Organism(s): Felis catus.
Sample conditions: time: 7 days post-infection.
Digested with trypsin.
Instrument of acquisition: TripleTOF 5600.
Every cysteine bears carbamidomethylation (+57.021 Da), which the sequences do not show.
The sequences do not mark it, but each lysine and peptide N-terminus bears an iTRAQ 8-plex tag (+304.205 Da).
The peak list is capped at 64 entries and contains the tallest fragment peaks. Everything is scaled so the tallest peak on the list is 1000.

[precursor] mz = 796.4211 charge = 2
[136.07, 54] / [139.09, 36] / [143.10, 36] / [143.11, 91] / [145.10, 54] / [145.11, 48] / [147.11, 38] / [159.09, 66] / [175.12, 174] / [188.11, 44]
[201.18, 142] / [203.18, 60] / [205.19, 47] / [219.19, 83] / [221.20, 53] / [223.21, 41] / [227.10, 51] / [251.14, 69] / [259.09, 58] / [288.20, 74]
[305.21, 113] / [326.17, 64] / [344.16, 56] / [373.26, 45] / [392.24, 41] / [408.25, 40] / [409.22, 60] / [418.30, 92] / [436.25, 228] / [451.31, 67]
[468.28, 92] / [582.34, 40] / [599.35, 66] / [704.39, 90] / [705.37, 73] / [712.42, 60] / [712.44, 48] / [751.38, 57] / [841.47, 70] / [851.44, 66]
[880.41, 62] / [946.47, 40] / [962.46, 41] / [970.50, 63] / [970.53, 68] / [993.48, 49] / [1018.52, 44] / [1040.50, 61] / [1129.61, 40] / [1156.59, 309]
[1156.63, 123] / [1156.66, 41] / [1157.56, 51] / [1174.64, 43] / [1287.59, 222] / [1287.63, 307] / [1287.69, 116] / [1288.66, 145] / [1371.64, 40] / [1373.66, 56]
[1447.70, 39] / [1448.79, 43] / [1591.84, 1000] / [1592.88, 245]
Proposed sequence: MWEELPEVVR - 0.99
Mods: only the fixed ones
Precursor error: -6.7 ppm
Bond coverage: 7 of 9
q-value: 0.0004
Protein's organism: Felis catus
Order not fixed by the main ion series: P6-E7
Peak annotations:
ion	m/z
imm W	159.09
y1	175.12
y3	373.26
a1	408.25
b1	436.25
y5-NH3	582.34
y5	599.35
y6	712.44
b3	751.38
y7	841.47
b4	880.41
y8	970.53
y9	1156.59
p	1591.84